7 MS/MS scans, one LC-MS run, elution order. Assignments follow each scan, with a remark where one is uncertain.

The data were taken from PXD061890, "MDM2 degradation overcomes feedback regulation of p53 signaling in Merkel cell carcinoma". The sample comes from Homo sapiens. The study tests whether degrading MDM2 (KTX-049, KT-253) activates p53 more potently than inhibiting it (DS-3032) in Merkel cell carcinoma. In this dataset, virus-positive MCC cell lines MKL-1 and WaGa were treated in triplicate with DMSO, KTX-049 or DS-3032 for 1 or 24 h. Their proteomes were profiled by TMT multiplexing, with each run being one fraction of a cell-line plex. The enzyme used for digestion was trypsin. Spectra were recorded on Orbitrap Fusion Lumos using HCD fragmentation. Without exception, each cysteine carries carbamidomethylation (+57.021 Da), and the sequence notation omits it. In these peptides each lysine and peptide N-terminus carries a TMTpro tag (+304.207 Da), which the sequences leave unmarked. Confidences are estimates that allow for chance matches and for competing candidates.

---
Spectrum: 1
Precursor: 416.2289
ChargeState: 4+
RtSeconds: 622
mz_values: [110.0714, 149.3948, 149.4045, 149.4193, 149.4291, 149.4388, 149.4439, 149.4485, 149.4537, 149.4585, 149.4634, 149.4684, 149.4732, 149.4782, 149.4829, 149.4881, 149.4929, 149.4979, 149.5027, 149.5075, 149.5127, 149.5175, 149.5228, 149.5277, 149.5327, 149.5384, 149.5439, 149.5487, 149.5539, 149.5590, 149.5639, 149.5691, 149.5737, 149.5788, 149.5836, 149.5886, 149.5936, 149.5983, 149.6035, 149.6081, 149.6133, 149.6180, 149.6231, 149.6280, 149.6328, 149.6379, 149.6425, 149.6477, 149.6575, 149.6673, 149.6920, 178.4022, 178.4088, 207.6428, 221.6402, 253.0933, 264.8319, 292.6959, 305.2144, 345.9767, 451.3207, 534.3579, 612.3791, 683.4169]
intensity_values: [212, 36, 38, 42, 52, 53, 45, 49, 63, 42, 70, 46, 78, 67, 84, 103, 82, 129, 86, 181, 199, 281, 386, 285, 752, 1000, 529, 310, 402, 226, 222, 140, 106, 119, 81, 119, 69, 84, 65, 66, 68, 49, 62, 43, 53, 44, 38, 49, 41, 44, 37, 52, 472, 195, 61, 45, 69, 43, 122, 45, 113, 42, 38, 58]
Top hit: HGLAHDEM[Oxidation]K (90%)
Modifications: oxidation on M8; Calculated mass: 1660.8852 Da; Taxon: Homo sapiens; Precursor neutral mass: 1660.886 Da
Matched peaks:
- 451.32: y1
- 221.64: b1^2
- 612.38: b3
- 683.42: b4
- 534.36: y2-CH4SO
- 110.07: imm. H
- 305.21: cleaved tag

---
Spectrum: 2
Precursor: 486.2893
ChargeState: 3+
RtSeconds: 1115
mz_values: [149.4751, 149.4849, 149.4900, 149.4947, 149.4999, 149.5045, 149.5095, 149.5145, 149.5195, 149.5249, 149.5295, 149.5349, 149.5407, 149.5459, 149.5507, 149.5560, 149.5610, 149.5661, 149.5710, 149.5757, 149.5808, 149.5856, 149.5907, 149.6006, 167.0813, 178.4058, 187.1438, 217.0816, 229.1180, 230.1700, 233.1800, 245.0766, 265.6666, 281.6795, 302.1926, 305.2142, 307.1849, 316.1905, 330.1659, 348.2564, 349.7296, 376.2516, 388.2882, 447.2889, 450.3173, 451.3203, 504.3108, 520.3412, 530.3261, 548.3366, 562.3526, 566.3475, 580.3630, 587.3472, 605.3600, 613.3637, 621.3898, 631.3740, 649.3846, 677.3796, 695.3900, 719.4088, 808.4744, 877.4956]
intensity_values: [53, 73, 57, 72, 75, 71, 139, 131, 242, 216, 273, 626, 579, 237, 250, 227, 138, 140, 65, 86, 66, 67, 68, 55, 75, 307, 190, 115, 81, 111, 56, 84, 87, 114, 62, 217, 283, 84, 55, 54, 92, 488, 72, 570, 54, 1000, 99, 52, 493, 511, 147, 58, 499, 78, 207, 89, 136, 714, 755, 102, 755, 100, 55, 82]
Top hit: AATTLDEK (99%)
Modifications: only the fixed ones; Calculated mass: 1455.8430 Da; Taxon: Homo sapiens; Precursor neutral mass: 1455.846 Da
Matched peaks:
- 451.32: y1
- 580.36: y2
- 695.39: y3
- 808.47: y4
- 376.25: b1
- 447.29: b2
- 548.34: b3
- 649.38: b4
- 877.50: b6
- 562.35: y2-H2O
- 281.68: y2-H2O^2
- 677.38: y3-H2O
- 530.33: b3-H2O
- 631.37: b4-H2O
- 348.26: a1
- 520.34: a3
- 621.39: a4
- 217.08: int. DE-CO
- 229.12: int. LD
- 245.08: int. DE
- 330.17: int. TLD
- 305.21: cleaved tag

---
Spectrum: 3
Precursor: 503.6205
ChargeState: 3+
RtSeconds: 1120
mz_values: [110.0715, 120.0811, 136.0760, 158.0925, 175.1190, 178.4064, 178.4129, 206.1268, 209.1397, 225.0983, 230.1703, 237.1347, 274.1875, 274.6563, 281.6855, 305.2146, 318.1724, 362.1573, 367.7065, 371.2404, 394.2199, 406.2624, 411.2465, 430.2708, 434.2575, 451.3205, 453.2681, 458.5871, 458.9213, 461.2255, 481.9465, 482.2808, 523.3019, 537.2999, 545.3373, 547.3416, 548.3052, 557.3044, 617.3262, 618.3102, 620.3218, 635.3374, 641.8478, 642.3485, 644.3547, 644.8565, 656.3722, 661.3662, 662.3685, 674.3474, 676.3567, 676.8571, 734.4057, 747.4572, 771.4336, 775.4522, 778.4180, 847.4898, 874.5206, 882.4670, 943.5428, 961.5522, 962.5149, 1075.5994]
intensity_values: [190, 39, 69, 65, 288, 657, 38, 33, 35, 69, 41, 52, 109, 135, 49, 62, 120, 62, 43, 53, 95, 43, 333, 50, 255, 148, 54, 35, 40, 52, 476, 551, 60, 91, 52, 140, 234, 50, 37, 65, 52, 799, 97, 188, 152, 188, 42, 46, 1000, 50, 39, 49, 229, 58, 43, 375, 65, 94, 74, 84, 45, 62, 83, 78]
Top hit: ELDLVSHHVR (99%)
Modifications: only the fixed ones; Calculated mass: 1507.8432 Da; Taxon: Homo sapiens; Precursor neutral mass: 1507.840 Da
Matched peaks:
- 175.12: y1
- 274.19: y2
- 411.25: y3
- 206.13: y3^2
- 548.31: y4
- 274.66: y4^2
- 635.34: y5
- 318.17: y5^2
- 734.41: y6
- 367.71: y6^2
- 847.49: y7
- 962.51: y8
- 1075.60: y9
- 434.26: b1
- 547.34: b2
- 662.37: b3
- 775.45: b4
- 874.52: b5
- 961.55: b6
- 158.09: y1-NH3
- 394.22: y3-NH3
- 617.33: y5-H2O
- 618.31: y5-NH3
- 644.35: b3-H2O
- 943.54: b6-H2O
- 406.26: a1
- 747.46: a4
- 209.14: int. HV-CO
- 225.10: int. SH
- 237.13: int. HV
- 362.16: int. SHH
- 461.23: int. VSHH
- 110.07: imm. H
- 305.21: cleaved tag

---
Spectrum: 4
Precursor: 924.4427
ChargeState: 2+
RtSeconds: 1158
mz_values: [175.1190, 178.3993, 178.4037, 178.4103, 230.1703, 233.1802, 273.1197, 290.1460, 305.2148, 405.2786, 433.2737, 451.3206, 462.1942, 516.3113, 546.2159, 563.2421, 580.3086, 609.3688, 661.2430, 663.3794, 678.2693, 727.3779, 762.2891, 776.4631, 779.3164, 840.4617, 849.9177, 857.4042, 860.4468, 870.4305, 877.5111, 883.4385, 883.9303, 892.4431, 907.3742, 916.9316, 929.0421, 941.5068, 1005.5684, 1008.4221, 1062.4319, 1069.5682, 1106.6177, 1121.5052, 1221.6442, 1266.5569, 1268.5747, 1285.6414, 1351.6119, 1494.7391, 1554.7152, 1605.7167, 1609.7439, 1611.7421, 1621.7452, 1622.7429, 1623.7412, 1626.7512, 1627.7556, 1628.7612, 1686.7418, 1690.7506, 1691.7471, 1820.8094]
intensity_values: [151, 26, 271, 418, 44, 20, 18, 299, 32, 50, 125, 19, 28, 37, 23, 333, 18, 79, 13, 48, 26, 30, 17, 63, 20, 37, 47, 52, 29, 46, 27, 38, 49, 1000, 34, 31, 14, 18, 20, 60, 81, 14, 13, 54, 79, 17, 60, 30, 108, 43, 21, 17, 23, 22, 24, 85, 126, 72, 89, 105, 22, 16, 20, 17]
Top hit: QM[Oxidation]FLTQTDTGDDR (99%)
Modifications: oxidation on M2; Calculated mass: 1846.8692 Da; Taxon: Homo sapiens; Precursor neutral mass: 1846.871 Da
Matched peaks:
- 175.12: y1
- 290.15: y2
- 462.19: y4
- 563.24: y5
- 678.27: y6
- 779.32: y7
- 907.37: y8
- 1008.42: y9
- 1121.51: y10
- 1268.57: y11
- 433.27: b1
- 580.31: b2
- 727.38: b3
- 840.46: b4
- 941.51: b5
- 1069.57: b6
- 1285.64: b8
- 273.12: y2-NH3
- 546.22: y5-NH3
- 661.24: y6-NH3
- 762.29: y7-NH3
- 1351.61: y12-CH4SO
- 516.31: b2-CH4SO
- 663.38: b3-CH4SO
- 776.46: b4-CH4SO
- 877.51: b5-CH4SO
- 1005.57: b6-CH4SO
- 1106.62: b7-CH4SO
- 1221.64: b8-CH4SO
- 1494.74: b11-CH4SO
- 405.28: a1
- 892.44: p-CH4SO^2
- 305.21: cleaved tag

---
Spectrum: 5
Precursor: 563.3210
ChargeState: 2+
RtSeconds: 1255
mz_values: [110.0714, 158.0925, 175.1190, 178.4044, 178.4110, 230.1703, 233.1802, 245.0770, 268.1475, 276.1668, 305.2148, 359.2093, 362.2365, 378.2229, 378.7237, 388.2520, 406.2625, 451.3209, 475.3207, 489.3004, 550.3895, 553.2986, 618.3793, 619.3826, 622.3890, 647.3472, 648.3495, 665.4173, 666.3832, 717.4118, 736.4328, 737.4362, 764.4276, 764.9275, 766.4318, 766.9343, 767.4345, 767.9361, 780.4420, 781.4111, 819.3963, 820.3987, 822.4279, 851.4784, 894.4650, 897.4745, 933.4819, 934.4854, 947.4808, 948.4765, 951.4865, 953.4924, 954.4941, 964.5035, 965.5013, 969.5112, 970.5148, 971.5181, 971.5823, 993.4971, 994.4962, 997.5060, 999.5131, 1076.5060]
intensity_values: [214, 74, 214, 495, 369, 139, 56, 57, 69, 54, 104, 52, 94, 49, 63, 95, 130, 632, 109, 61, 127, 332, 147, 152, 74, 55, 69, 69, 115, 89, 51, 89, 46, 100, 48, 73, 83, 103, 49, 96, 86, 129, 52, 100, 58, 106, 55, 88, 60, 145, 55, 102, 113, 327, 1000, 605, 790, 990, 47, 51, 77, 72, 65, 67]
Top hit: GLFGGNTR (90%)
Modifications: only the fixed ones; Calculated mass: 1124.6263 Da; Taxon: Homo sapiens; Precursor neutral mass: 1124.627 Da
Matched peaks:
- 175.12: y1
- 276.17: y2
- 362.24: b1
- 475.32: b2
- 622.39: b3
- 736.43: b5
- 158.09: y1-NH3
- 305.21: cleaved tag

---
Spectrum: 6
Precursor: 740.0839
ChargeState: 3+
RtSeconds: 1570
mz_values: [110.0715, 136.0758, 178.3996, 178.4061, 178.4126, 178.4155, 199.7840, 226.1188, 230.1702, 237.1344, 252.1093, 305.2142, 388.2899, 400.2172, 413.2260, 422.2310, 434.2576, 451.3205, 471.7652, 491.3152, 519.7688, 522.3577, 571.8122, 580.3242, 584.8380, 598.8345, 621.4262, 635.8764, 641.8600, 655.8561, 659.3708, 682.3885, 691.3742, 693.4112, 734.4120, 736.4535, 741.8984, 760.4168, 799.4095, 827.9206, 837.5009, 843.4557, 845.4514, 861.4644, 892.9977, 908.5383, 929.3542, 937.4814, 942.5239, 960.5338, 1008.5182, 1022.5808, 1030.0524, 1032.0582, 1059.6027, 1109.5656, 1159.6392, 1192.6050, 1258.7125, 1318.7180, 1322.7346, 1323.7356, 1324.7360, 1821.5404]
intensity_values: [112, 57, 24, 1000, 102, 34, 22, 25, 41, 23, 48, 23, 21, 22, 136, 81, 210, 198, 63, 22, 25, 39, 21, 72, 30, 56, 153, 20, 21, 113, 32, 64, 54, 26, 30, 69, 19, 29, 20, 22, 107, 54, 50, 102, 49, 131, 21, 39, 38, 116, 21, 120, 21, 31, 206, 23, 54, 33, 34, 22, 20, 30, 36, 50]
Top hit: EPQTTVVHNATDGIK (99%)
Modifications: only the fixed ones; Calculated mass: 2217.2250 Da; Taxon: Homo sapiens; Precursor neutral mass: 2217.230 Da
Matched peaks:
- 451.32: y1
- 621.43: y3
- 736.45: y4
- 837.50: y5
- 908.54: y6
- 1022.58: y7
- 1159.64: y8
- 580.32: y8^2
- 1258.71: y9
- 893.00: y14^2
- 434.26: b1
- 659.37: b3
- 760.42: b4
- 861.46: b5
- 960.53: b6
- 1059.60: b7
- 598.83: b8^2
- 655.86: b9^2
- 691.37: b10^2
- 741.90: b11^2
- 799.41: b12^2
- 827.92: b13^2
- 571.81: y8-NH3^2
- 843.46: b5-H2O
- 942.52: b6-H2O
- 734.41: p-NH3^3
- 226.12: int. PQ
- 237.13: int. VH
- 252.11: int. HN
- 110.07: imm. H
- 305.21: cleaved tag

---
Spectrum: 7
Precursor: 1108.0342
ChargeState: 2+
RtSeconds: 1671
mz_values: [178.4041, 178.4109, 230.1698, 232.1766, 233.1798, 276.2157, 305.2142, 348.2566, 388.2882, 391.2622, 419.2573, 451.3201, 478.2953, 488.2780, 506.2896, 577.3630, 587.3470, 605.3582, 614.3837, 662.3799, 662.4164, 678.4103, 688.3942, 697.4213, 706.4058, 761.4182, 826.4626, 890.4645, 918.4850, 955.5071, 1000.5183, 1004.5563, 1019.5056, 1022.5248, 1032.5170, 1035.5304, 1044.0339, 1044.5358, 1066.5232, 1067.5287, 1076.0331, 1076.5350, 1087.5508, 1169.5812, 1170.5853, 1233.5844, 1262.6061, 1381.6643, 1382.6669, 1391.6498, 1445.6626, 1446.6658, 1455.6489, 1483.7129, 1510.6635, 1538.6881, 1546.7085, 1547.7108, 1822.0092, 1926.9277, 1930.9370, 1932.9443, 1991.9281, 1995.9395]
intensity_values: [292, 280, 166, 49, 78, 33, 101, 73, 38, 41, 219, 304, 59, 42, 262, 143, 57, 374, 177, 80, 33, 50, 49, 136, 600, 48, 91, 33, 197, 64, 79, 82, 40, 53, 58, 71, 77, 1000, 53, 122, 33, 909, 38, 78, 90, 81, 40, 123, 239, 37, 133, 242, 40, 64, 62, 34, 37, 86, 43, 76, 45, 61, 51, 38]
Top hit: NSVTPDMM[Oxidation]EEM[Oxidation]YK (55%) or NSVTPDM[Oxidation]MEEM[Oxidation]YK (45%)
The site of the modification is ambiguous.
Taxon: Homo sapiens; Precursor neutral mass: 2214.054 Da
Matched peaks (first sequence):
- 451.32: y1
- 614.38: y2
- 761.42: y3
- 890.46: y4
- 1019.51: y5
- 419.26: b1
- 506.29: b2
- 605.36: b3
- 706.41: b4
- 918.49: b6
- 697.42: y3-CH4SO
- 826.46: y4-CH4SO
- 955.51: y5-CH4SO
- 1233.58: y7-CH4SO
- 1445.66: y9-CH4SO
- 1546.71: y10-CH4SO
- 488.28: b2-H2O
- 587.35: b3-H2O
- 688.39: b4-H2O
- 391.26: a1
- 478.30: a2
- 577.36: a3
- 678.41: a4
- 1076.03: p-CH4SO^2
- 305.21: cleaved tag